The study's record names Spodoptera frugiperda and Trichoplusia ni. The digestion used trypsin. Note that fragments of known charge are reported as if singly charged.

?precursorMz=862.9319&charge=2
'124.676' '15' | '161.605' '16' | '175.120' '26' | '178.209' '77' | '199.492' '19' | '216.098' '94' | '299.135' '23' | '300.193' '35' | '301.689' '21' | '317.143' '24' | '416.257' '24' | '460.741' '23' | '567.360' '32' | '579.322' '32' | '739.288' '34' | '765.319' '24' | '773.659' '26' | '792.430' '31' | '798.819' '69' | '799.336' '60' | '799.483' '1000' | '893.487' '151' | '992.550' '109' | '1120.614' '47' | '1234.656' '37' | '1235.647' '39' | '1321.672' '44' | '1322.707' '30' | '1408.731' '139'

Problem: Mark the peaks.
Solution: 175.120 [y1 +R]; 416.257 [y3 +QL]; 579.322 [y4 +Y]; 792.430 [y6 +NV]; 893.487 [y7 +T]; 992.550 [y8 +V]; 1120.614 [y9 +Q]; 1234.656 [y10 +N]; 1321.672 [y11 +S]; 1408.731 [y12 +S]; 216.098 [b2 +SQ]; 317.143 [b3 +T]; 299.135 [b3-H2O]

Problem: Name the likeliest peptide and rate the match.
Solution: SQTSSNQVTNVYQLR
Chance of being right: 99%
Other contenders: none

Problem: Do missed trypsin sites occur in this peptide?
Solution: No.

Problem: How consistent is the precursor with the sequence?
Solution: The m/z calculates to 862.9317, so the error is +0.2 ppm.

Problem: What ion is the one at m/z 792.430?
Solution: That's y6 at m/z 792.430, in other words the last 6 residues (NVYQLR), charge 1+.